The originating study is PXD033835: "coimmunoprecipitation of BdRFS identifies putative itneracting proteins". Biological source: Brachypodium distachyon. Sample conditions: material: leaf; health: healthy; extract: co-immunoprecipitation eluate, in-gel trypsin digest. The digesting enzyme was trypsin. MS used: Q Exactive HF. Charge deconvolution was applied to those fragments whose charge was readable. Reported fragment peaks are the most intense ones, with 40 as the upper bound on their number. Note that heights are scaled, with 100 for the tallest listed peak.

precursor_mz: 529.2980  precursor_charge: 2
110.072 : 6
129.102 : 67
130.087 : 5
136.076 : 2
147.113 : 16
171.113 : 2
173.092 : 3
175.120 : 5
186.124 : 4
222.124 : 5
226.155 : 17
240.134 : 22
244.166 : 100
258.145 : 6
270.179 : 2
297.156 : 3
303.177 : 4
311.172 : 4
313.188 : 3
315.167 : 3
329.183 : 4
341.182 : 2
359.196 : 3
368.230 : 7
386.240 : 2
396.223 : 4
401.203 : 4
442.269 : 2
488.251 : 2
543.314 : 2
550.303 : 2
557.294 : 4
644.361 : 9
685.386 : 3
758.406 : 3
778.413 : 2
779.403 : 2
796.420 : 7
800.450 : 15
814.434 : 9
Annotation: 147.113 y1 | 244.166 y2 | 359.196 y3 | 543.314 y5 | 644.361 y6 | 800.450 y8 | 258.145 b2 | 315.167 b3 | 814.434 b8 | 129.102 y1-H2O | 130.087 y1-NH3 | 226.155 y2-H2O | 341.182 y3-H2O | 240.134 b2-H2O | 297.156 b3-H2O | 396.223 b4-H2O | 796.420 b8-H2O | 173.092 internal TA | 186.124 internal KG | 329.183 internal GVTA | 386.240 internal KGVT | 401.203 internal TALD
Leading candidate: EKGVTALDPK (high)
Elemental formula: C46H80N12O16 | Calculated mass: 1056.5815 Da | Bond coverage: 7 of 9 | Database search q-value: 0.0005 | Source protein: Phosphoribulokinase (LOC100837995, I1ICV8) | Taxon: Brachypodium distachyon | Neutral mass: 1056.581 Da | Order taken from the database: E1-K2, A6-L7